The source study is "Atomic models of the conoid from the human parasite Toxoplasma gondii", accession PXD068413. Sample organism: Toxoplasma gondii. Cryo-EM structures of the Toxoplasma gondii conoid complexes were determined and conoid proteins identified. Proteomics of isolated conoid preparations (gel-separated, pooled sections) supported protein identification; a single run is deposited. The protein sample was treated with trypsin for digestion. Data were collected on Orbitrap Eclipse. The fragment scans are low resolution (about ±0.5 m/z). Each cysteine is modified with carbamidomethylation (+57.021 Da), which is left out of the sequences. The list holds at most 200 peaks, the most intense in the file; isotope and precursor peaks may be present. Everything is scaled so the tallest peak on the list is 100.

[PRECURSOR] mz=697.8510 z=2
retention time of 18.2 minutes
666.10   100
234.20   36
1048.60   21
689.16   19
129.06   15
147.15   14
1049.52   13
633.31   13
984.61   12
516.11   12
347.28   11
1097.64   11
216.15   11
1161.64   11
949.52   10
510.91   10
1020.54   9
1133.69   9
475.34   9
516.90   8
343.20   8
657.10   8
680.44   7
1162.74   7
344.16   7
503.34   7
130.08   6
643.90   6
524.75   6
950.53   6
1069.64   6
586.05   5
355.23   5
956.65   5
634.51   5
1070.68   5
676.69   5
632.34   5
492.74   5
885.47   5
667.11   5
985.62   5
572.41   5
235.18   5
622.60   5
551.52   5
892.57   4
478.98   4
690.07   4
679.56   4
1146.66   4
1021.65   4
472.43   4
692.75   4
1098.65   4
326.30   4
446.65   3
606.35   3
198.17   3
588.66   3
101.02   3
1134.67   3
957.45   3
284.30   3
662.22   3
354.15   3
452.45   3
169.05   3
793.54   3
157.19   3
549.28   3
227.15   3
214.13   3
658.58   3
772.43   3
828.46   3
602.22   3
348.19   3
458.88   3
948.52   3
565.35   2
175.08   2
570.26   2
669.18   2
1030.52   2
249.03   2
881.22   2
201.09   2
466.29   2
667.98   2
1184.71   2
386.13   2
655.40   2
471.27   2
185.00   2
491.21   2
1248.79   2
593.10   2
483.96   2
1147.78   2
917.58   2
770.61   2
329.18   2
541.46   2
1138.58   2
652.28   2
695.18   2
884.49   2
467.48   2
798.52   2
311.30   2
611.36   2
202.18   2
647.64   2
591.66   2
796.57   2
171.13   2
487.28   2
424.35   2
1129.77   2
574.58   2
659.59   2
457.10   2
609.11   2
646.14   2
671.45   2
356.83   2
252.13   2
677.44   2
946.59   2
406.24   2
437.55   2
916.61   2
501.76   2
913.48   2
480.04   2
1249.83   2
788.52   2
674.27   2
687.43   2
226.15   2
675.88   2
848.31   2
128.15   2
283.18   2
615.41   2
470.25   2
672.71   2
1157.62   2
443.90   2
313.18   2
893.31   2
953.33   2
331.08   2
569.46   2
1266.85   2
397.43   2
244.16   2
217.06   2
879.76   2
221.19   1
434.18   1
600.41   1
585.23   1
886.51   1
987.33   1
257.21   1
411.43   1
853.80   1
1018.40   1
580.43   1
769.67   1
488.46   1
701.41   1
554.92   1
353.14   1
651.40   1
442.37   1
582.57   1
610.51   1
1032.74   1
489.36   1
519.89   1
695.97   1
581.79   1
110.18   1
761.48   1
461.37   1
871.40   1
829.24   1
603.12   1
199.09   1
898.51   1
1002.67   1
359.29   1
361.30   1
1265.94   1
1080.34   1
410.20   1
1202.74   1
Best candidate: TM[Oxidation]DDRTGVGVISK
Posterior probability: 99%
Formula: C56H99N17O22S | Monoisotopic mass: 1393.6871 Da | Precursor mass error: +0.2 ppm | Intensity explained: 27% | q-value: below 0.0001 | From protein: Bifunctional dihydrofolate reductase-thymidylate synthase (Q07422) | Protein positions: 340-352 | Residues whose order the peaks leave open: T1-M2, D3-V8
Fragment matches:
129.06: y1-H2O
147.15: y1
216.15: y2-H2O
234.20: y2
347.28: y3
475.34: b9 2+
503.34: y5
689.16: parent-H2O 2+
892.57: b8
949.52: b9
950.53: b9 iso1
1020.54: a10
1030.52: b10-H2O
1048.60: b10
1049.52: b10 iso1
1133.69: a11
1146.66: y11
1147.78: y11 iso1
1161.64: b11
1162.74: b11 iso1
1248.79: b12
1249.83: b12 iso1